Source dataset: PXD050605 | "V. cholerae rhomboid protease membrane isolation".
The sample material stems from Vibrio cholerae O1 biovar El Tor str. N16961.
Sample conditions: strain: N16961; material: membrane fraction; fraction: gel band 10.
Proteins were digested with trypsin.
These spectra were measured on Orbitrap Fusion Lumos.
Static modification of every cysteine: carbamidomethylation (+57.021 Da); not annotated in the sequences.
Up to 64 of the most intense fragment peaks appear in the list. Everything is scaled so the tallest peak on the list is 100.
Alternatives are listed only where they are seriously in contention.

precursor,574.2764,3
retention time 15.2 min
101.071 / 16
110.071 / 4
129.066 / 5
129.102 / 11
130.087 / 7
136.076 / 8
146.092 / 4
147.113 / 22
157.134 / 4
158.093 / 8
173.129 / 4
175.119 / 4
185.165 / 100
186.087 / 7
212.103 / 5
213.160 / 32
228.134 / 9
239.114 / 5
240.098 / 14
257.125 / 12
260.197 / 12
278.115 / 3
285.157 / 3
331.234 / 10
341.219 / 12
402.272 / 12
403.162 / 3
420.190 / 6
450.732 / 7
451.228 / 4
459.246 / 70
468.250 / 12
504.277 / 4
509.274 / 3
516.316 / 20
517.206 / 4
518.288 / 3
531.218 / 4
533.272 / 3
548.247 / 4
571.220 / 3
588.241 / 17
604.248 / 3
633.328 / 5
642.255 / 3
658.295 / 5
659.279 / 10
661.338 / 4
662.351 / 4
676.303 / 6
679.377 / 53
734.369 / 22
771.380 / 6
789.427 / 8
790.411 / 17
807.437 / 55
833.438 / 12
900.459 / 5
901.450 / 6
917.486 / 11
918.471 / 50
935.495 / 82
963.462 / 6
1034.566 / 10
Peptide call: NAVDAM[Oxidation]GNVVTETNAAK
ID confidence: 90%
Explained intensity: 11%; Cleavages seen: 6 of 16; Species: Vibrio cholerae; Neutral mass: 1719.807 Da; Residues whose order the peaks leave open: N1-A2, D4-V9, T11-E12, T13-A16
Peak assignments: 129.102 (y1-H2O), 130.087 (y1-NH3), 147.113 (y1), 158.093 (a2), 186.087 (b2), 285.157 (b3), 504.277 (y5), 734.369 (y7), 833.438 (y8)
Looks chimeric with: LVQQYNAAIK (2+), giving 213.160 (b2), 260.197 (y2), 331.234 (y3), 341.219 (b3), 402.272 (y4), 516.316 (y5), 679.377 (y6), 807.437 (y7), 935.495 (y8), 1034.566 (y9)